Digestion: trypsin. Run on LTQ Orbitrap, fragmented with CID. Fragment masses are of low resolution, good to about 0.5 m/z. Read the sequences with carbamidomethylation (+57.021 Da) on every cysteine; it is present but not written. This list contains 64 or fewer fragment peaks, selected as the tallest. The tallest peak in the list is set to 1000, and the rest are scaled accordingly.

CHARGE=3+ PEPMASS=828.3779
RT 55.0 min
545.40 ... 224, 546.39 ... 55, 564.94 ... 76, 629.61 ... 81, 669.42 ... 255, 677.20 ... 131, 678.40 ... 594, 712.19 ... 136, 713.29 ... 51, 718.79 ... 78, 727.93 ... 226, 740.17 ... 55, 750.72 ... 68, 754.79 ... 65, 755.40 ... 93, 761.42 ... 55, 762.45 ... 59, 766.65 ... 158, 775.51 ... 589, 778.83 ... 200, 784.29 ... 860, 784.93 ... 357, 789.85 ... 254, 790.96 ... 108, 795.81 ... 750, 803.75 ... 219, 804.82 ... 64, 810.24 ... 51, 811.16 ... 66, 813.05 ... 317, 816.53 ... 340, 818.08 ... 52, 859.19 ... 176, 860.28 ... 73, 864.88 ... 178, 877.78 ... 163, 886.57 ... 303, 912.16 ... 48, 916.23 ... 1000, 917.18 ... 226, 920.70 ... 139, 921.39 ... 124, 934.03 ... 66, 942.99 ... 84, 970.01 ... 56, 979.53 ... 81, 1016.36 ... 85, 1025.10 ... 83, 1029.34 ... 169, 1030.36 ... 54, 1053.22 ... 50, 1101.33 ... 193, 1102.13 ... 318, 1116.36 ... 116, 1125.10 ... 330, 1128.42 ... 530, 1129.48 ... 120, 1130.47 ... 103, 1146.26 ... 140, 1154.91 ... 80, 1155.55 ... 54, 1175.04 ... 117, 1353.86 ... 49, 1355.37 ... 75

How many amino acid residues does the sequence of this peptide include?
Residue count: 20.

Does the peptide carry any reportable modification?
Yes (phosphorylation on S16).

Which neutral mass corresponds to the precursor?
Neutral mass: 2482.112 Da; formula: (m/z − 1.00728) × 3.

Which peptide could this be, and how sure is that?
#1 SFSNYRPFEPQTLGFS[Phospho]PSWR	99%

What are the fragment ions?
712.19 is y5, 859.19 is y6, 916.23 is y7, 1029.34 is y8, 1355.37 is y11, 678.40 is y11++, 816.53 is y13++, 864.88 is y14++, 942.99 is y15++, 1125.10 is y18++, 755.40 is b6, 1128.42 is b9, 677.20 is b11++, 727.93 is b12++, 784.29 is b13++, 813.05 is b14++, 886.57 is b15++, 1154.91 is b19++, 761.42 is y6-H3PO4, 934.03 is y15-H2O++, 718.79 is b12-H2O++, 775.51 is b13-H2O++, 803.75 is b14-H2O++, 921.39 is b16-H3PO4++, 877.78 is b15-NH3++ or b15-H2O++, 795.81 is prec-H3PO4+++, 713.29 is y5 13C, 860.28 is y6 13C, 917.18 is y7 13C, 1030.36 is y8 13C, 1129.48 is b9 13C

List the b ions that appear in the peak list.
b6, b9, b11, b12, b13, b14, b15 and b19.

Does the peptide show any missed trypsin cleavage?
It has none.